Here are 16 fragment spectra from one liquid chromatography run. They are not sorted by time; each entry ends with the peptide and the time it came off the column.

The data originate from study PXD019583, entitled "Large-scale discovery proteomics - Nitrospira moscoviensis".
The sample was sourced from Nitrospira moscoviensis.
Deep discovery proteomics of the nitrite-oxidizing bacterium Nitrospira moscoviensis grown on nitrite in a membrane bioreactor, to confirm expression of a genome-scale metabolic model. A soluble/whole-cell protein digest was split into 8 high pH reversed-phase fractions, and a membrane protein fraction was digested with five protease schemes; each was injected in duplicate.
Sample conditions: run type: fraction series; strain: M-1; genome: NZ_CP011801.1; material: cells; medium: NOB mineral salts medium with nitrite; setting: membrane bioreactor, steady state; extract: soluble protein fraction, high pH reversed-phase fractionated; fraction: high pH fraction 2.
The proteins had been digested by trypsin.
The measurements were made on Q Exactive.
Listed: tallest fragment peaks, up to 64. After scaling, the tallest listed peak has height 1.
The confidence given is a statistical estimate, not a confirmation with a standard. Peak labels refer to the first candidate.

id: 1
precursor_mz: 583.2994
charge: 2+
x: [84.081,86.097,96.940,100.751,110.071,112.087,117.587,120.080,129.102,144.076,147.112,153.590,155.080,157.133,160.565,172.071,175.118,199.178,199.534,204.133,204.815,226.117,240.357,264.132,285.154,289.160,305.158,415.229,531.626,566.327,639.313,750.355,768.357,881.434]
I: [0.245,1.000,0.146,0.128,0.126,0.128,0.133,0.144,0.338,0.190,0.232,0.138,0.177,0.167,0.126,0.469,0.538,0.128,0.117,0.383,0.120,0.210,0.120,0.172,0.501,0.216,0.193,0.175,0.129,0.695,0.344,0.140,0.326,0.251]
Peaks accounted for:
86.097: imm. L/I
285.154: b(3)
172.071: b(2)
639.313: y(6)
129.102: y(1)-18
768.357: y(7)
881.434: y(8)
84.081: imm. K-17
147.112: y(1)
144.076: a(2)
155.080: internal GP
415.229: y(4)
750.355: y(7)-18
110.071: imm. H
Possible identities: {"NGLIESHNGPK": "99%"}
Retention time: 11.2 min

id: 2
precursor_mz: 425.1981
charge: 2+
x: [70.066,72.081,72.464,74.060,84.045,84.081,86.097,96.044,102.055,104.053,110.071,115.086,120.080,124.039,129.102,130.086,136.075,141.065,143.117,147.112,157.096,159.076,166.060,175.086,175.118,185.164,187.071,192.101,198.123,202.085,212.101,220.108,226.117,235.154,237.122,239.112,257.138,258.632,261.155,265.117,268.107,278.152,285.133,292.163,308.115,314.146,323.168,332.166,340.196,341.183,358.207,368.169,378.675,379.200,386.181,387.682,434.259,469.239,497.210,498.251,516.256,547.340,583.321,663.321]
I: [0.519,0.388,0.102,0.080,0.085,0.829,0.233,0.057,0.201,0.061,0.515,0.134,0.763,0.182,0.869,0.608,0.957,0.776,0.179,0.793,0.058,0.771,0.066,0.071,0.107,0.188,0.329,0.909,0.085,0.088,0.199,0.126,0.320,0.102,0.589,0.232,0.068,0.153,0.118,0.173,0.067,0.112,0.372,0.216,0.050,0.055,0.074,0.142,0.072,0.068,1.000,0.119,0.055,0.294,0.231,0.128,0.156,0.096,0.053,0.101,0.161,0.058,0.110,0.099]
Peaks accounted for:
129.102: y(1)-18
84.081: imm. K-17
147.112: y(1)
159.076: a(2)
120.080: imm. F
130.086: y(1)-17
110.071: imm. H
187.071: b(2)
379.200: y(3)
386.181: internal FHT
102.055: imm. E
516.256: y(4)
258.632: y(4)^2
332.166: y(5)^2
387.682: y(6)-18^2
368.169: internal FHT-18
278.152: y(2)
498.251: y(4)-18
663.321: y(5)
84.045: imm. E-18
74.060: imm. T
104.053: imm. M
Possible identities: {"GEFHTMK": "99%"}
Retention time: 5.5 min

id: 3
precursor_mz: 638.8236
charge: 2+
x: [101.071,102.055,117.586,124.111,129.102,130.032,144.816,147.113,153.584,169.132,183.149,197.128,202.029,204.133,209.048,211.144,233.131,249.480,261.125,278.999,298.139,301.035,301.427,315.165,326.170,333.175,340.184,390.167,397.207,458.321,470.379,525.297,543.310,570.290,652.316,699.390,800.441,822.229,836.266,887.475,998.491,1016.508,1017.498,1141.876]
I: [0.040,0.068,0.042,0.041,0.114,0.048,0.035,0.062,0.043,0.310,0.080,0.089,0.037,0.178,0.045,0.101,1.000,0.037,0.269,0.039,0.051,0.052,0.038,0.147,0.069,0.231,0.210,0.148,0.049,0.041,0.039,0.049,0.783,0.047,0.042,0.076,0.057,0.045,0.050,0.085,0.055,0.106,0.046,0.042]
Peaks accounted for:
233.131: a(2)
543.310: y(5)
261.125: b(2)
333.175: y(3)
340.184: internal PIE
204.133: y(2)
390.167: b(3)
315.165: y(3)-18
129.102: y(1)-18
1016.508: y(10)
211.144: internal PI
197.128: b(2)-64
887.475: y(9)
183.149: internal PI-28
699.390: y(7)
326.170: b(3)-64
102.055: imm. E
147.113: y(1)
800.441: y(8)
397.207: internal PIEG
525.297: y(5)-18
Possible identities: {"M[+15.9949]IESTGVPIEGK": "99%"}
Retention time: 33.4 min

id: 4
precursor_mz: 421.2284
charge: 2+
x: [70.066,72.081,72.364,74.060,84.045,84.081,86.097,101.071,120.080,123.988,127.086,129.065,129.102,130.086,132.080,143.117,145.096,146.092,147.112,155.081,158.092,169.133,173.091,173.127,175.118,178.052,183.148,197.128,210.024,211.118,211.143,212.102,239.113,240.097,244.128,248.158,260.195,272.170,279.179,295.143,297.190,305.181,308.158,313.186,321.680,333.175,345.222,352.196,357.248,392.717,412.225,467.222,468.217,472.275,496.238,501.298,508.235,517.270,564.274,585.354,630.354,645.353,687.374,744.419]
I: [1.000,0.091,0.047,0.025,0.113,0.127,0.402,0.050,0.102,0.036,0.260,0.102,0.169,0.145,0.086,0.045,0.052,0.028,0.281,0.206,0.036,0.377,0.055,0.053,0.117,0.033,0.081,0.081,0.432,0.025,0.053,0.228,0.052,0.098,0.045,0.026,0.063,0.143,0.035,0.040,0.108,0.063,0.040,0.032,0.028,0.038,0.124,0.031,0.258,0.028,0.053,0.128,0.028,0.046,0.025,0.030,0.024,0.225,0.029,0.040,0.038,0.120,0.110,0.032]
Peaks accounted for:
70.066: imm. P
86.097: imm. L/I
127.086: a(2)
212.102: b(3)
517.270: y(5)
155.081: b(2)
345.222: y(3)
175.118: y(1)
687.374: y(7)
72.081: imm. V
412.225: p-18^2
630.354: y(6)
158.092: y(1)-17
392.717: y(8)^2
Possible identities: {"GPGIGDVAR": "99%"}
Retention time: 23.6 min

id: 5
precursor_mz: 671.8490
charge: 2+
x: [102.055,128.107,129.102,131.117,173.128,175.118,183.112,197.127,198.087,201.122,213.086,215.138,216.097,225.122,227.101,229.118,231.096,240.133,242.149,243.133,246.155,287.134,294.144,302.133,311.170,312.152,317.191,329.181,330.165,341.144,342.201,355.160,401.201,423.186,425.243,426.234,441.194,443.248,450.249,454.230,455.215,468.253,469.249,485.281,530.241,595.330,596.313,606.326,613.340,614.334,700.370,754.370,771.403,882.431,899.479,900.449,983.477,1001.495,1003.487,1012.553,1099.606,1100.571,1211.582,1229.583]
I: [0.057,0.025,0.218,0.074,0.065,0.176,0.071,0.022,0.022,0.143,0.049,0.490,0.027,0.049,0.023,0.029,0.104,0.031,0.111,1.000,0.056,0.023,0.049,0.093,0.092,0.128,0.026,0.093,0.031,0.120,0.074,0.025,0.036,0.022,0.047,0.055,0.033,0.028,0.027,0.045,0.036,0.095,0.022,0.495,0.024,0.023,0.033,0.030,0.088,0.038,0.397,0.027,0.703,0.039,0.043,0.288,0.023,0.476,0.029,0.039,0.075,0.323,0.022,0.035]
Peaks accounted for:
243.133: b(2)
771.403: y(8)
485.281: y(5)
215.138: a(2)
1001.495: y(10)
700.370: y(7)
1100.571: y(11)
900.449: y(9)
175.118: y(1)
201.122: internal VT
312.152: internal EVT-18
231.096: internal TE
468.253: y(5)-17
302.133: internal TEA
311.170: internal PAAA
613.340: y(6)
342.201: b(3)
183.112: internal VT-18
173.128: internal VT-28
102.055: imm. E
246.155: y(2)
225.122: b(2)-18
213.086: internal TE-18
882.431: y(9)-18
401.201: internal VTEA
596.313: y(6)-17
240.133: internal PAA
330.165: internal EVT
229.118: internal EV
443.248: b(4)
216.097: internal SQ
317.191: y(3)
287.134: internal ASQ
983.477: y(10)-18
198.087: internal SQ-18
Possible identities: {"IEVTEASQPAAAR": "99%"}
Retention time: 28.7 min

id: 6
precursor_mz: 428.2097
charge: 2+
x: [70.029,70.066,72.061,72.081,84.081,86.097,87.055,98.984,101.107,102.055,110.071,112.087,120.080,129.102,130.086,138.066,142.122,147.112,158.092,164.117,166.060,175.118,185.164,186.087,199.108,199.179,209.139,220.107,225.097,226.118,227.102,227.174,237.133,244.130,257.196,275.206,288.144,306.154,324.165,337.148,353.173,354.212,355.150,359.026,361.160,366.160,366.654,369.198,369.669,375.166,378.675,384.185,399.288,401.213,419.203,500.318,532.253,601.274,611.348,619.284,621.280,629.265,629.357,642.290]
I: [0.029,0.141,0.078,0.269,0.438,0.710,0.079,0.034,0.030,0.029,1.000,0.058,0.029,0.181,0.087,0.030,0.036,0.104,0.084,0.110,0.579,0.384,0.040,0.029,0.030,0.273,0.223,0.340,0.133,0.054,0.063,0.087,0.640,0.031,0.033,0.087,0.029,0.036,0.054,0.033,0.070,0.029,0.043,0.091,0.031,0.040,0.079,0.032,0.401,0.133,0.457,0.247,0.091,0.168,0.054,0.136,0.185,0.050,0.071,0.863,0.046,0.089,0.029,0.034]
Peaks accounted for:
110.071: imm. H
619.284: y(5)
237.133: b(2)
378.675: y(6)^2
369.669: y(6)-18^2
175.118: y(1)
72.081: imm. V
384.185: y(3)-17
209.139: a(2)
532.253: y(4)
401.213: y(3)
70.066: imm. P
225.097: internal HS
158.092: y(1)-17
227.102: internal PE
112.087: imm. R-17
324.165: b(3)
419.203: p-18^2
601.274: y(5)-18
306.154: b(3)-18
199.108: internal PE-28
102.055: imm. E
Possible identities: {"VHSMPER": "99%"}
Retention time: 4.1 min

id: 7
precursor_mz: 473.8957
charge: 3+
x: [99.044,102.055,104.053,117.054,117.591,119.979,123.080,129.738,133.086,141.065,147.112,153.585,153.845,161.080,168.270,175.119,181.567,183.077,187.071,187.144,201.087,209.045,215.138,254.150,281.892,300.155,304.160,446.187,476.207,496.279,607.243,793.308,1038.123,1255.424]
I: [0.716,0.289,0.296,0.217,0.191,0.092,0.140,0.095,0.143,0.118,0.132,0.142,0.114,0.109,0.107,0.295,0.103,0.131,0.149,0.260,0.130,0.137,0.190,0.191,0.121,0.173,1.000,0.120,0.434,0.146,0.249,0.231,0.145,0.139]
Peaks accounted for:
304.160: y(2)
476.207: y(4)
104.053: imm. M
175.119: y(1)
102.055: a(1)
187.144: internal IT-28
607.243: y(5)
793.308: y(7)
215.138: internal IT
300.155: b(3)
187.071: internal GE
496.279: b(5)-18
183.077: b(2)-18
201.087: b(2)
Possible identities: {"EAVITLGEMGDER": "99%"}
Retention time: 57.4 min

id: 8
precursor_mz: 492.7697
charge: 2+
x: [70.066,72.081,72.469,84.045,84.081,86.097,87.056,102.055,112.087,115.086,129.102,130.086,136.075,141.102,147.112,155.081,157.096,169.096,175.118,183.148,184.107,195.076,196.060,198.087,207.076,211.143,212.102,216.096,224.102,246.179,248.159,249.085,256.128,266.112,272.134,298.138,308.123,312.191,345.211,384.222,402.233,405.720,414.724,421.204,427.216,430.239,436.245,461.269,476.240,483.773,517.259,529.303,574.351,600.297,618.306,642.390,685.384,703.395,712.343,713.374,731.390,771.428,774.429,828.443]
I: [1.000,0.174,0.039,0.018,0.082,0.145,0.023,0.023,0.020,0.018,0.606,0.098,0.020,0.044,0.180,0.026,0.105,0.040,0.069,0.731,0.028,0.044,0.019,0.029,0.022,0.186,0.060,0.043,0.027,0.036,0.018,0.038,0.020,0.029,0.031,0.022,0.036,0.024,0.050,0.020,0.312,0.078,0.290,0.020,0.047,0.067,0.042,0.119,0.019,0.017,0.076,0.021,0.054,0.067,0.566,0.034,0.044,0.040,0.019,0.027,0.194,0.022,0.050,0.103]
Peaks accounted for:
70.066: imm. P
183.148: internal PI-28
129.102: a(2)
618.306: y(6)
402.233: y(4)
414.724: y(8)^2
731.390: y(7)
211.143: internal PI
147.112: y(1)
72.081: imm. V
86.097: imm. L/I
157.096: b(2)
828.443: y(8)
130.086: y(1)-17
84.081: imm. K-17
405.720: y(8)-18^2
517.259: y(5)
600.297: y(6)-18
345.211: y(3)
427.216: internal PITD
713.374: y(7)-18
155.081: internal GP
312.191: internal PIT
384.222: y(4)-18
256.128: internal GPT
248.159: y(2)
Possible identities: {"GVPITDGPTK": "99%"}
Probable co-eluting peptide: NPAEIGSAVK (2+, m/z 493.27): b(2) 212.102, y(2) 246.179, y(5) 461.269, y(6) 574.351, y(7) 703.395, y(8) 774.429
Retention time: 20.8 min

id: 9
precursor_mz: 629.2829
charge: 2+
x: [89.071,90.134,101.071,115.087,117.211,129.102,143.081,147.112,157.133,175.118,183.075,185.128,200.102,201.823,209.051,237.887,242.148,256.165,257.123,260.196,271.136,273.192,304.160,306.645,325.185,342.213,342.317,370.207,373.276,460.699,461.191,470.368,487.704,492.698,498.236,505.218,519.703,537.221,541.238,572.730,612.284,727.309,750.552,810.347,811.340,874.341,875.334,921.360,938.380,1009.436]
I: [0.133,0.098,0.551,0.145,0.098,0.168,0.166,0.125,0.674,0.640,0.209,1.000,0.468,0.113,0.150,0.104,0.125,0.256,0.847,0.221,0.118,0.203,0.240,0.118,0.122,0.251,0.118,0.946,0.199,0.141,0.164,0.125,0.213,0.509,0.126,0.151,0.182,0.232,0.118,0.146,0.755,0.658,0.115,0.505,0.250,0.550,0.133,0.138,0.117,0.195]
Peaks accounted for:
185.128: b(2)
612.284: y(6)
157.133: a(2)
727.309: y(7)
175.118: y(1)
101.071: imm. Q
874.341: y(8)
492.698: y(9)-18^2
810.347: y(8)-64
200.102: internal AQ
256.165: b(3)
304.160: y(2)
537.221: y(10)^2
1009.436: y(10)-64
143.081: internal AA
115.087: internal AA-28
498.236: y(4)
271.136: internal AAQ
306.645: y(6)^2
Possible identities: {"IAAQM[+15.9949]DGGGHER": "99%"}
Retention time: 3.7 min

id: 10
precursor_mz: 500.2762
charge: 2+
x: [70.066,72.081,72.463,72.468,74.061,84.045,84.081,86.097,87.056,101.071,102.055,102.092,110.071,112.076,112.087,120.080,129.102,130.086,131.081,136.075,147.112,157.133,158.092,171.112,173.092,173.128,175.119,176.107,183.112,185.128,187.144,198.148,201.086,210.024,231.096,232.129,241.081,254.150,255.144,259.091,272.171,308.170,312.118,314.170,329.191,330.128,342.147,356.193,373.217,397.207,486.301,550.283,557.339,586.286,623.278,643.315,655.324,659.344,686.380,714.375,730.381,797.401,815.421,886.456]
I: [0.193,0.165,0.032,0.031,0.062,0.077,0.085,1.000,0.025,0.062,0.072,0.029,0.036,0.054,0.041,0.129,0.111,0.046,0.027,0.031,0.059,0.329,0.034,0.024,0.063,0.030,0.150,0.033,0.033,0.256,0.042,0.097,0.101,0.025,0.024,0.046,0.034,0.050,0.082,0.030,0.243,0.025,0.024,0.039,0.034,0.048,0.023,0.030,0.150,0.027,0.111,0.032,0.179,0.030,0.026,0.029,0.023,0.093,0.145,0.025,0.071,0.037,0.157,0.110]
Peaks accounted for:
86.097: imm. L/I
157.133: a(2)
185.128: b(2)
272.171: y(2)
70.066: imm. P
557.339: y(5)
815.421: y(7)
175.119: y(1)
373.217: y(3)
686.380: y(6)
486.301: y(4)
886.456: y(8)
201.086: internal AE
255.144: y(2)-17
84.045: imm. E-18
102.055: imm. E
173.092: internal AE-28
74.061: imm. T
330.128: internal AEE
112.087: imm. R-17
314.170: b(3)
158.092: y(1)-17
241.081: internal EE-18
356.193: y(3)-17
259.091: internal EE
231.096: internal EE-28
312.118: internal AEE-18
Possible identities: {"LAEEAITPR": "99%"}
Retention time: 27.5 min

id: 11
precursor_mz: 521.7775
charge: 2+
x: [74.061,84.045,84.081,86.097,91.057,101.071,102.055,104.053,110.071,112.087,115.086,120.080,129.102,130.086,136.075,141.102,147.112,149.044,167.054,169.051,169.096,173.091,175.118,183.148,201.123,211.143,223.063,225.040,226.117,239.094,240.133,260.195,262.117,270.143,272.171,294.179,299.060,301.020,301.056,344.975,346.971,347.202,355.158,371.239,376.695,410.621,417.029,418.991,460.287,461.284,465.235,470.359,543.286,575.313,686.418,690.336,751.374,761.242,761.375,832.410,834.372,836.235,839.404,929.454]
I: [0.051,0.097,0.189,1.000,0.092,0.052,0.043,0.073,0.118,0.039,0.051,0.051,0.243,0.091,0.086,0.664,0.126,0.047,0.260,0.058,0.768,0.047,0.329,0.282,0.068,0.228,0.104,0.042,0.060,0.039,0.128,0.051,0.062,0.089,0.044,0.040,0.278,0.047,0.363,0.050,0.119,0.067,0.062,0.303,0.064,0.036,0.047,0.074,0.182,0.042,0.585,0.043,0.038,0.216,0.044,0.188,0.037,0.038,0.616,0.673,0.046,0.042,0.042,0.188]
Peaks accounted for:
86.097: imm. L/I
169.096: internal PA
832.410: y(8)
141.102: internal PA-28
761.375: y(7)
465.235: y(9)^2
175.118: y(1)
183.148: a(2)
211.143: b(2)
575.313: y(5)
690.336: y(6)
929.454: y(9)
460.287: y(4)
240.133: internal PAA
347.202: y(3)
355.158: internal PAAD
74.061: imm. T
173.091: internal TA
112.087: imm. R-17
Possible identities: {"IPAADDLTAR": "99%"}
Retention time: 34.3 min

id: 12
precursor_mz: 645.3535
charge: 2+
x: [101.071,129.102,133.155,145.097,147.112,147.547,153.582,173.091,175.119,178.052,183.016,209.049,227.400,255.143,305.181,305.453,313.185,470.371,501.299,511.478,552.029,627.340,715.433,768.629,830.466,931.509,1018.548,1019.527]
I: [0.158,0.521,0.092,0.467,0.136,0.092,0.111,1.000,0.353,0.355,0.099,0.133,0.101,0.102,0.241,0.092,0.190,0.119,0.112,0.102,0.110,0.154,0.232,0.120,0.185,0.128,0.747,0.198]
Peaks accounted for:
173.091: b(2)
1018.548: y(9)
145.097: a(2)
175.119: y(1)
715.433: y(6)
830.466: y(7)
931.509: y(8)
Possible identities: {"TAVSTDAEIVKR": "99%"}
Retention time: 23.7 min

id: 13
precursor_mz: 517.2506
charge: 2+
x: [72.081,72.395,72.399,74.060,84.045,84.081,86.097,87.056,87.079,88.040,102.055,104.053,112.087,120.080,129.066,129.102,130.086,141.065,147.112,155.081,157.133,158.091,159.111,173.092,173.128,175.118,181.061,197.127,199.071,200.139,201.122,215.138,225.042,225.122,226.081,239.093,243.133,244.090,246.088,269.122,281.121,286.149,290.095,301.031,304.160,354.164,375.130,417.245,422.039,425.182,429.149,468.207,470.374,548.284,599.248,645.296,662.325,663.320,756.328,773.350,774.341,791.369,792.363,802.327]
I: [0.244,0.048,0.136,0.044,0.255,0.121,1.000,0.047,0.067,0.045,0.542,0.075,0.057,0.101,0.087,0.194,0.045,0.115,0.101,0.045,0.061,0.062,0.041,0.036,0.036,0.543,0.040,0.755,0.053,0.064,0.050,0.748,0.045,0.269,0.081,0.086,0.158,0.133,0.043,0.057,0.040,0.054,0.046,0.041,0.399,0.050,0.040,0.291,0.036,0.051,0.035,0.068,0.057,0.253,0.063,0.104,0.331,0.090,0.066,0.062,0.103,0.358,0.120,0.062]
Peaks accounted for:
86.097: imm. L/I
215.138: a(2)
175.118: y(1)
102.055: a(1)
304.160: y(2)
791.369: y(6)
662.325: y(5)
417.245: y(3)
225.122: b(2)-18
84.045: imm. E-18
548.284: y(4)
243.133: b(2)
244.090: internal EN
645.296: y(5)-17
774.341: y(6)-17
226.081: internal EN-18
104.053: imm. M
468.207: b(4)-18
599.248: b(5)-18
158.091: y(1)-17
112.087: imm. R-17
286.149: y(2)-18
354.164: b(3)-18
87.056: imm. N
246.088: internal NM
375.130: internal ENM
Possible identities: {"ELENMIER": "99%"}
Retention time: 39.2 min

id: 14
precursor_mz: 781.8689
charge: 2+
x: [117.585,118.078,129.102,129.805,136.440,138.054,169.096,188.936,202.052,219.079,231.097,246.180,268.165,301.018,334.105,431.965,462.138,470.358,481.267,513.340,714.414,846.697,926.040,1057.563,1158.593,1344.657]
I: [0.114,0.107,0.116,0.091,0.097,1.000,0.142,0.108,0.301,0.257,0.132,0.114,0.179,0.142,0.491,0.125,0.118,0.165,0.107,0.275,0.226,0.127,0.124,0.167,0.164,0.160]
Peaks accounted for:
334.105: b(3)
513.340: y(5)
219.079: b(2)
714.414: y(7)
268.165: internal PAV
1158.593: y(11)
1344.657: y(13)
129.102: y(1)-18
246.180: y(2)
Possible identities: {"AM[+15.9949]DATDDLSNPAVVK": "99%"}
Retention time: 40.7 min

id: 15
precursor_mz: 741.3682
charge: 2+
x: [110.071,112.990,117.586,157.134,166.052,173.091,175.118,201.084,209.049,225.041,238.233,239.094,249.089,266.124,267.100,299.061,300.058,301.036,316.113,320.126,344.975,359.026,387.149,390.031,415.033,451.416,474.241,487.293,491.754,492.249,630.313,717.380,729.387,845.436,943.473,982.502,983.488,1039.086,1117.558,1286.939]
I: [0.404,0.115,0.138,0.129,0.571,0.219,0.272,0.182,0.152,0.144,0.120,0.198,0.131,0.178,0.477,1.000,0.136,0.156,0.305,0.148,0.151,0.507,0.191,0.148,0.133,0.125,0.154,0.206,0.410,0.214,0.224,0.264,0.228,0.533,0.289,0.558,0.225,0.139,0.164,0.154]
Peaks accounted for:
982.502: y(8)
845.436: y(7)
491.754: y(8)^2
110.071: imm. H
316.113: b(3)
175.118: y(1)
717.380: y(6)
173.091: a(2)
487.293: y(4)
387.149: b(4)
201.084: b(2)
Possible identities: {"AEDALHQTEAQLR": "99%"}
Retention time: 36.8 min

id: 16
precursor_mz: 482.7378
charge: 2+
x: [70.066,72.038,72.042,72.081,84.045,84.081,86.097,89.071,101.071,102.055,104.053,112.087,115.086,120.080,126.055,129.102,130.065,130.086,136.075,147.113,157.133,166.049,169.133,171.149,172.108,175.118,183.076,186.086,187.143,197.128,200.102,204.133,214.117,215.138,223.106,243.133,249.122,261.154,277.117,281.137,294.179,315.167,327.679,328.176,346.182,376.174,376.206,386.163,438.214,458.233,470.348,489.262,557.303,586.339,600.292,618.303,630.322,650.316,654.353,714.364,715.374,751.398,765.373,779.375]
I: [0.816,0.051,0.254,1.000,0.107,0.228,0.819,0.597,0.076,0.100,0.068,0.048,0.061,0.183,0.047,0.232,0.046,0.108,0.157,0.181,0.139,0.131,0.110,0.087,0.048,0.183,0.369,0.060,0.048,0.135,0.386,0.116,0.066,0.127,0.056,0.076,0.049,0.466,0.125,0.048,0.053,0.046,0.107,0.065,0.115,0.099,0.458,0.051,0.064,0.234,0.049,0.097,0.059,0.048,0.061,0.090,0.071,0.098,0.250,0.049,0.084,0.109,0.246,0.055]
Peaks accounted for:
86.097: imm. L/I
261.154: y(3)
200.102: b(2)
183.076: b(2)-17
765.373: y(7)
129.102: y(1)-18
84.081: imm. K-17
120.080: imm. F
147.113: y(1)
204.133: y(2)
130.086: y(1)-17
84.045: imm. E-18
102.055: imm. E
489.262: y(5)
618.303: y(6)
101.071: imm. Q
438.214: y(8)-18^2
600.292: y(6)-18
172.108: a(2)
Possible identities: {"AQFEIDGGK": "99%"}
Retention time: 27.8 min